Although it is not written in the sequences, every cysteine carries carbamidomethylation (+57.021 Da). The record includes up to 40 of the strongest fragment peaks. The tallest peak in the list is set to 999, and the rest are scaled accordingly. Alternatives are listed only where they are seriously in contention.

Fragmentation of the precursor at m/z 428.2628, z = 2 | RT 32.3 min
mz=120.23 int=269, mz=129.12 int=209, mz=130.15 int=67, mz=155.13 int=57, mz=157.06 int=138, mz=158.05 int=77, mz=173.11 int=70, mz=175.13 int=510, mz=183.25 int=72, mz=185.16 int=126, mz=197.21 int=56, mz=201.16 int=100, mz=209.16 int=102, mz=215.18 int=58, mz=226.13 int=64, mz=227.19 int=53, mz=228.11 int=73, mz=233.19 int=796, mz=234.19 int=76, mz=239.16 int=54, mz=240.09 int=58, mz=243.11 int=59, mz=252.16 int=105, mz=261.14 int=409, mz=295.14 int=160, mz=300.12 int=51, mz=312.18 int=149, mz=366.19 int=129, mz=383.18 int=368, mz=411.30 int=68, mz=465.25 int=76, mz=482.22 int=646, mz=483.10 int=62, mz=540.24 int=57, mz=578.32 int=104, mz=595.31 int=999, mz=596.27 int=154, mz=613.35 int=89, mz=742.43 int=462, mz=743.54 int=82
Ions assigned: y1 +R 175.13, y2 +H 312.18, y3 +A 383.18, y4 +V 482.22, y5 +L 595.31, y6 +F 742.43, b2 +IF 261.14, y1-H2O 157.06, y2-NH3 295.14, y3-NH3 366.19, y4-NH3 465.25, y5-NH3 578.32, b2-H2O 243.11, a2 233.19, Imm-F 120.23, y4 iso1 483.10, y5 iso1 596.27, y6 iso1 743.54
Leading candidate: IFLVAHR
Estimated probability: 99%
Next best: none close
Elemental formula: C41H66N12O8
Bonds covered: 6 of 6
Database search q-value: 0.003
Observed mass: 854.511 Da
Order not shown by the fragments: none

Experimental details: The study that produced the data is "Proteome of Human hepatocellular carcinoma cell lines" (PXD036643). The sample comes from Homo sapiens. Sample details: run type: fraction series; strain: HCCLM3; material: cultured cells; health: hepatocellular carcinoma; medium: DMEM with 10% fetal bovine serum; extract: whole-cell lysate tryptic peptides, high-pH reversed-phase fractionated; fraction: 1. The proteins underwent trypsin digestion. The peptide ions were fragmented by HCD; the mass spectrometer was Q Exactive HF. MS2 resolution: low (0.5 m/z tolerance).